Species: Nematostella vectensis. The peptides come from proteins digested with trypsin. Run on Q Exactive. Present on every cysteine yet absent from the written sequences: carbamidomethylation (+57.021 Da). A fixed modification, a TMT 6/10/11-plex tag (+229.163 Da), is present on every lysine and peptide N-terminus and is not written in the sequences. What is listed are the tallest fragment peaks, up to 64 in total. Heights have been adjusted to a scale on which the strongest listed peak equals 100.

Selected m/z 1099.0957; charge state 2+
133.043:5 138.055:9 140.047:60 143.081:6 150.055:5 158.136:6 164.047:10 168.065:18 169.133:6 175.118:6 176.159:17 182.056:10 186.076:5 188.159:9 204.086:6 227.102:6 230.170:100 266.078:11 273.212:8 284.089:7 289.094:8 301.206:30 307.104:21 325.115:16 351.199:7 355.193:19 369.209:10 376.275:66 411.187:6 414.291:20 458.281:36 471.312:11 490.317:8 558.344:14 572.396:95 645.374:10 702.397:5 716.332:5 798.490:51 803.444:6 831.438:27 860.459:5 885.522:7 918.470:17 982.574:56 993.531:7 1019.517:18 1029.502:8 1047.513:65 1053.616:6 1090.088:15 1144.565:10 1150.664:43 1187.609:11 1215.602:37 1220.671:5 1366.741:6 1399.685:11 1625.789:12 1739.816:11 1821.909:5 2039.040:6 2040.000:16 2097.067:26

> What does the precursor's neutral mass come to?
With 1.00728 as the proton mass, (m/z − 1.00728) × 2 = 2196.177 Da.

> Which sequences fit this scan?
ALGSSGESEPAPSPEPVK
How sure: 0.99
Next best: none found

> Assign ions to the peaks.
227.10: internal-EP | 230.17: tag ion | 273.21: a(1) | 301.21: b(1) | 376.28: y(1) | 411.19: internal-PSPE | 414.29: b(2) | 471.31: b(3) | 558.34: b(4) | 572.40: y(3) | 645.37: b(5) | 702.40: b(6) | 798.49: y(5) | 803.44: a(7) | 831.44: b(7) | 885.52: y(6) | 918.47: b(8) | 982.57: y(7) | 1019.52: a(9) | 1029.50: b(9)-H2O | 1047.51: b(9) | 1053.62: y(8) | 1090.09: precursor-H2O++ | 1144.57: b(10) | 1150.66: y(9) | 1187.61: a(11) | 1215.60: b(11) | 1366.74: y(11) | 1399.69: b(13) | 1625.79: b(15) | 1821.91: b(17)